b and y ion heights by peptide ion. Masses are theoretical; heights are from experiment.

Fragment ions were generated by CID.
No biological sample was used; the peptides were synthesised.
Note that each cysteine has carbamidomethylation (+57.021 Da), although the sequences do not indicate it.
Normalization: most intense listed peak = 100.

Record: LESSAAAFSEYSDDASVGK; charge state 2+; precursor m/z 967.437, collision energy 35
<pre>
303.203; 2 y_3+
330.166; 2 b_3+
390.235; 6 y_4+
417.198; 1 b_4+
461.272; 5 y_5+
471.214; 1 y_9++
488.235; 3 b_5+
559.272; 5 b_6+
576.299; 7 y_6+
579.251; 1 y_11++
630.309; 10 b_7+
688.304; 1 y_13++
691.326; 13 y_7+
723.823; 2 y_14++
759.341; 14 y_15++
777.378; 14 b_8+
778.358; 30 y_8+
802.857; 1 y_16++
846.373; 11 y_17++
864.410; 6 b_9+
910.895; 1 y_18++
941.421; 37 y_9+
993.452; 5 b_10+
1070.464; 29 y_10+
1156.516; 11 b_11+
1157.496; 100 y_11+
1243.548; 4 b_12+
1304.564; 87 y_12+
1358.575; 5 b_13+
1375.601; 52 y_13+
1446.638; 34 y_14+
1473.602; 5 b_14+
1517.675; 7 y_15+
1544.639; 8 b_15+
1604.708; 3 y_16+
1631.671; 5 b_16+
1691.740; 3 y_17+
1730.739; 16 b_17+
1787.761; 3 b_18+
</pre>

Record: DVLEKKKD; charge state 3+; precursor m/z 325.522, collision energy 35
<pre>
134.045; 3 y_1+
195.621; 1 y_3++
215.103; 10 b_2+
259.668; 24 y_4++
262.140; 1 y_2+
293.166; 1 b_5++
324.190; 1 y_5++
328.187; 1 b_3+
357.213; 1 b_6++
380.732; 100 y_6++
390.235; 2 y_3+
430.266; 24 y_7++
457.229; 3 b_4+
518.330; 3 y_4+
585.324; 1 b_5+
647.372; 1 y_5+
713.419; 1 b_6+
760.456; 1 y_6+
</pre>

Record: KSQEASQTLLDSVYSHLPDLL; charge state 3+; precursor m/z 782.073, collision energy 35
<pre>
237.121; 1 b_4++
245.186; 1 y_2+
272.640; 1 b_5++
316.156; 1 b_6++
344.193; 1 b_3+
354.208; 1 y_6++
360.213; 1 y_3+
380.185; 1 b_7++
457.266; 10 y_4+
473.235; 1 b_4+
479.256; 1 y_8++
487.251; 1 b_9++
528.790; 1 y_9++
543.793; 1 b_10++
544.273; 1 b_5+
570.350; 3 y_5+
572.306; 1 y_10++
601.307; 3 b_11++
629.819; 2 y_11++
631.305; 1 b_6+
644.823; 3 b_12++
686.361; 3 y_12++
694.357; 8 b_13++
707.409; 8 y_6+
742.903; 1 y_13++
759.363; 4 b_7+
775.888; 1 b_14++
793.427; 1 y_14++
794.441; 3 y_7+
819.404; 4 b_15++
857.457; 1 y_15++
860.411; 1 b_8+
887.934; 10 b_16++
900.973; 1 y_16++
936.491; 1 y_17++
944.476; 72 b_17++
957.504; 8 y_8+
973.495; 2 b_9+
993.002; 1 b_18++
1001.012; 1 y_18++
1050.516; 100 b_19++
1056.572; 2 y_9+
1065.042; 1 y_19++
1086.579; 1 b_10+
1107.058; 31 b_20++
1143.604; 1 y_10+
1201.606; 1 b_11+
1258.631; 1 y_11+
1288.638; 1 b_12+
1371.715; 1 y_12+
1387.706; 1 b_13+
1484.800; 1 y_13+
1637.802; 1 b_15+
</pre>

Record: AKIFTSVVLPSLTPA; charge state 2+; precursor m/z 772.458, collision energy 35
<pre>
288.155; 8 y_3+
313.223; 1 b_3+
374.224; 1 b_7++
401.239; 1 y_4+
423.758; 1 b_8++
460.292; 1 b_4+
480.300; 1 b_9++
488.271; 1 y_5+
561.340; 4 b_5+
572.342; 2 b_11++
585.324; 79 y_6+
628.884; 3 b_12++
648.372; 8 b_6+
679.408; 23 b_13++
698.408; 42 y_7+
727.935; 69 b_14++
747.440; 15 b_7+
797.477; 7 y_8+
846.508; 36 b_8+
896.545; 3 y_9+
959.592; 100 b_9+
983.577; 4 y_10+
1056.645; 3 b_10+
1084.625; 3 y_11+
1143.677; 3 b_11+
1231.693; 1 y_12+
1256.761; 17 b_12+
1344.777; 1 y_13+
1357.809; 100 b_13+
1454.862; 1 b_14+
</pre>

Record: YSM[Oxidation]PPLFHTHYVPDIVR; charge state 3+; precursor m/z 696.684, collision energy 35
<pre>
194.139; 1 y_3++
251.103; 1 b_2+
274.187; 1 y_2+
300.179; 1 y_5++
387.271; 2 y_3+
398.138; 4 b_3+
431.245; 1 y_7++
495.191; 1 b_4+
495.231; 1 b_8++
499.775; 1 y_8++
502.298; 1 y_4+
545.755; 1 b_9++
550.298; 1 y_9++
592.244; 3 b_5+
599.351; 5 y_5+
614.284; 3 b_10++
618.828; 1 y_10++
698.420; 1 y_6+
705.328; 1 b_6+
745.350; 4 b_12++
748.904; 1 y_12++
797.430; 7 y_13++
845.957; 100 y_14++
851.390; 1 b_14++
852.396; 1 b_7+
861.483; 2 y_7+
907.932; 1 b_15++
919.475; 6 y_15++
957.466; 1 b_16++
962.991; 2 y_16++
989.455; 1 b_8+
998.542; 1 y_8+
1090.503; 1 b_9+
1099.589; 1 y_9+
1227.562; 1 b_10+
1236.648; 1 y_10+
1383.717; 1 y_11+
1489.693; 1 b_12+
1496.801; 1 y_12+
</pre>

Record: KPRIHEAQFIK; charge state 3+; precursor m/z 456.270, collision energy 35
<pre>
147.113; 3 y_1+
191.632; 1 b_3++
204.136; 1 y_3++
226.155; 1 b_2+
248.174; 1 b_4++
260.197; 2 y_2+
268.166; 1 y_4++
303.684; 1 y_5++
316.703; 5 b_5++
368.205; 1 y_6++
381.224; 3 b_6++
382.256; 2 b_3+
407.265; 1 y_3+
416.743; 1 b_7++
436.735; 2 y_7++
480.772; 3 b_8++
493.277; 1 y_8++
495.340; 1 b_4+
535.324; 1 y_4+
554.307; 12 b_9++
571.327; 2 y_9++
606.361; 4 y_5+
610.849; 17 b_10++
619.854; 100 y_10++
632.399; 1 b_5+
735.404; 4 y_6+
761.442; 1 b_6+
832.479; 1 b_7+
872.462; 1 y_7+
960.537; 1 b_8+
985.547; 1 y_8+
1107.606; 1 b_9+
</pre>

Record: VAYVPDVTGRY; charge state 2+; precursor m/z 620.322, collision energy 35
<pre>
182.081; 1 y_1+
298.164; 1 y_5++
334.176; 92 b_3+
338.182; 1 y_2+
355.677; 1 y_6++
395.204; 8 y_3+
404.203; 29 y_7++
433.245; 100 b_4+
453.738; 12 y_8++
496.251; 15 y_4+
529.785; 11 b_10++
530.297; 12 b_5+
535.269; 23 y_9++
570.788; 2 y_10++
595.320; 4 y_5+
645.324; 2 b_6+
710.347; 7 y_6+
744.393; 9 b_7+
845.440; 5 b_8+
902.462; 1 b_9+
906.468; 33 y_8+
1058.563; 3 b_10+
1069.531; 32 y_9+
1140.568; 2 y_10+
</pre>

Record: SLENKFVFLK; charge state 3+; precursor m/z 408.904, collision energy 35
<pre>
147.113; 3 y_1+
201.123; 19 b_2+
204.136; 1 y_3++
253.670; 1 y_4++
260.197; 2 y_2+
286.656; 1 b_5++
327.205; 4 y_5++
330.166; 1 b_3+
360.190; 5 b_6++
391.252; 3 y_6++
407.265; 1 y_3+
444.209; 1 b_4+
448.274; 9 y_7++
483.258; 1 b_8++
506.334; 10 y_4+
512.795; 100 y_8++
569.337; 9 y_9++
572.304; 2 b_5+
653.402; 3 y_5+
719.372; 4 b_6+
781.497; 1 y_6+
818.441; 1 b_7+
965.509; 1 b_8+
</pre>

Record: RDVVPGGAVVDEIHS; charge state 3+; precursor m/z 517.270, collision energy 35
<pre>
186.106; 1 b_3++
243.109; 4 y_2+
243.121; 4 y_4++
272.135; 1 b_2+
284.166; 1 b_5++
312.677; 1 b_6++
341.188; 7 b_7++
350.169; 15 y_6++
356.193; 5 y_3+
371.204; 1 b_3+
376.706; 23 b_8++
399.703; 22 y_7++
426.240; 84 b_9++
435.222; 6 y_8++
463.733; 2 y_9++
470.272; 10 b_4+
475.775; 48 b_10++
485.235; 9 y_4+
533.288; 4 b_11++
540.770; 9 y_11++
567.325; 1 b_5+
590.304; 1 y_12++
597.809; 13 b_12++
600.262; 50 y_5+
624.346; 1 b_6+
654.351; 28 b_13++
681.368; 13 b_7+
697.352; 1 y_14++
699.331; 100 y_6+
722.881; 23 b_14++
752.405; 64 b_8+
798.399; 10 y_7+
851.473; 15 b_9+
869.436; 1 y_8+
926.458; 1 y_9+
950.542; 1 b_10+
983.479; 1 y_10+
1065.569; 1 b_11+
1080.532; 1 y_11+
1194.611; 1 b_12+
</pre>

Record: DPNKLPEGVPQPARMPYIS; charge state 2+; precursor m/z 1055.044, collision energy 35
<pre>
327.130; 1 b_3+
382.197; 1 y_3+
455.225; 2 b_4+
479.250; 1 y_4+
524.277; 1 b_10++
568.309; 5 b_5+
580.300; 1 y_10++
588.306; 1 b_11++
610.291; 1 y_5+
658.345; 1 y_12++
665.362; 1 b_6+
672.351; 1 b_13++
750.402; 1 b_14++
766.392; 1 y_6+
771.393; 1 y_14++
794.404; 1 b_7+
815.922; 1 b_15++
827.935; 1 y_15++
837.429; 1 y_7+
851.426; 1 b_8+
864.448; 1 b_16++
891.982; 7 y_16++
934.482; 5 y_8+
945.980; 4 b_17++
949.004; 8 y_17++
950.494; 8 b_9+
997.530; 100 y_18++
1002.522; 17 b_18++
1062.540; 1 y_9+
1159.593; 17 y_10+
1175.605; 2 b_11+
1258.661; 1 y_11+
1272.658; 1 b_12+
1315.683; 4 y_12+
1343.695; 1 b_13+
1444.725; 1 y_13+
1499.797; 1 b_14+
1541.778; 25 y_14+
1630.837; 1 b_15+
1654.862; 4 y_15+
1727.890; 1 b_16+
1782.957; 1 y_16+
1890.953; 1 b_17+
1897.000; 1 y_17+
</pre>

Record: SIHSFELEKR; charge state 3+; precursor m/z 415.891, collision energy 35
<pre>
152.111; 1 y_2++
175.119; 4 y_1+
201.123; 8 b_2+
213.111; 1 b_4++
216.632; 1 y_3++
273.174; 17 y_4++
286.645; 1 b_5++
303.214; 10 y_2+
337.695; 2 y_5++
338.182; 7 b_3+
351.166; 1 b_6++
407.708; 1 b_7++
411.229; 1 y_6++
425.214; 1 b_4+
432.257; 8 y_3+
454.745; 35 y_7++
472.230; 1 b_8++
523.275; 100 y_8++
536.277; 1 b_9++
545.341; 7 y_4+
572.283; 1 b_5+
579.817; 1 y_9++
674.383; 3 y_5+
701.325; 5 b_6+
814.409; 1 b_7+
821.452; 2 y_6+
908.484; 2 y_7+
943.452; 1 b_8+
</pre>